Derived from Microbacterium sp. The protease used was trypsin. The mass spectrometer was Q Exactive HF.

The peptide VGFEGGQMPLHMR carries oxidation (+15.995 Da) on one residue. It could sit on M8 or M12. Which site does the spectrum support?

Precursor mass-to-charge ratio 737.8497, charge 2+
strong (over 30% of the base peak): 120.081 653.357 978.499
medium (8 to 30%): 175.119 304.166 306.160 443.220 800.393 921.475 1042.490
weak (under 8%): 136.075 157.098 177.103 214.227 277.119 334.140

It is M8, and not M12, that fits y2 at 306.160, y3 at 443.220 and y5 at 653.357. VGFEGGQM(ox)PLHMR, with M8 as the site.

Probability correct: 0.99
Fragment ions: 175.119 y1, 306.160 y2, 443.220 y3, 653.357 y5, 800.393 y6, 1042.490 y9, 157.098 b2, 304.166 b3, 921.475 y8-CH4SO, 978.499 y9-CH4SO, 277.119 int. FE, 334.140 int. GFE, 120.081 immonium F